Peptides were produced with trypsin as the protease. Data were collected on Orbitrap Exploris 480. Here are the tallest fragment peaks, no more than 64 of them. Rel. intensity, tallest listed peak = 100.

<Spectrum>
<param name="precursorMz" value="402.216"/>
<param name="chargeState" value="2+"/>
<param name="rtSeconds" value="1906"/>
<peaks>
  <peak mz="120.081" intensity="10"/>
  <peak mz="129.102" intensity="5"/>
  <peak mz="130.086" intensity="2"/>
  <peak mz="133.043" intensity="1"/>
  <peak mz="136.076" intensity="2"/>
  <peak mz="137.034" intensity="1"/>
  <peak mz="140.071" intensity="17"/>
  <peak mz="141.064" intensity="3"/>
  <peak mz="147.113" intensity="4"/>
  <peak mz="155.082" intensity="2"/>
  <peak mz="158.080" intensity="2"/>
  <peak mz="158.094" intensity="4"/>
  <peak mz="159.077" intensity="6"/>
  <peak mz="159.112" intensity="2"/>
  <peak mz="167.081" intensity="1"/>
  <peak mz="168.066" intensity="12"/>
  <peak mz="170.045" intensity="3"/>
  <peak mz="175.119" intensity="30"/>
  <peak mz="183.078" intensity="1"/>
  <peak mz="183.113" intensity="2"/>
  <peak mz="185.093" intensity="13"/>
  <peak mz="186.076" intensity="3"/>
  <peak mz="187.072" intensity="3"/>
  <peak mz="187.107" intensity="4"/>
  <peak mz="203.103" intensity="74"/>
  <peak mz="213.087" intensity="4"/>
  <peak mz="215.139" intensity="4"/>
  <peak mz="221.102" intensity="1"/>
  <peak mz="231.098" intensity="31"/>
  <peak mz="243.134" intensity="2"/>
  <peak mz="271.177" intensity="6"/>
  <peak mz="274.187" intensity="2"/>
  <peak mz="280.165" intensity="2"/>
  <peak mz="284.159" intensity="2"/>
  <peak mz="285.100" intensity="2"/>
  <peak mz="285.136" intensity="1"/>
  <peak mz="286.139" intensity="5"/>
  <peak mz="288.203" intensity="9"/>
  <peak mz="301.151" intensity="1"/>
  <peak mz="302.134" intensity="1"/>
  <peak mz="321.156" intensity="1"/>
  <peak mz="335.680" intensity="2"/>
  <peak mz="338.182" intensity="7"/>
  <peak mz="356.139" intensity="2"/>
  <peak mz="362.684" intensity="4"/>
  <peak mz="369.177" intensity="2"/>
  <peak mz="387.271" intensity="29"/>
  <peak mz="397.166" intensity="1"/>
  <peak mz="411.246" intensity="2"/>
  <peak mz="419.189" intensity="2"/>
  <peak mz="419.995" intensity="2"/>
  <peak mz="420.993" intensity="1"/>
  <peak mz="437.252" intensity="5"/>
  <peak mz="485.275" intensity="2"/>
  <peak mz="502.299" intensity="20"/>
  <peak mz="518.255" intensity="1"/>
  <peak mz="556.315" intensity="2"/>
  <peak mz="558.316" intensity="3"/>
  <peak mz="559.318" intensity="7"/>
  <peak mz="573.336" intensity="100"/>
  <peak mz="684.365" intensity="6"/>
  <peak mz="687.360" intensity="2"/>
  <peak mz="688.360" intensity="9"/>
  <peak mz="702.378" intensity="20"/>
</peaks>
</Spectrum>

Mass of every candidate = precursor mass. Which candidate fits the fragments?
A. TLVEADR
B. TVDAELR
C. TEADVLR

Option C. The b and y ion matches total 3 for A, 3 for B and 8 for C.

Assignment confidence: confident, 99%
Identified fragments:
y1 175.119
y2 288.203
y3 387.271
y4 502.299
y5 573.336
y6 702.378
b2 231.098
b3 302.134
y1-NH3 158.094
y2-NH3 271.177
y4-NH3 485.275
y5-NH3 556.315
y6-H2O 684.365
b2-H2O 213.087
a2 203.103
internal-AD-CO 159.077
internal-AD 187.072
internal-ADV 286.139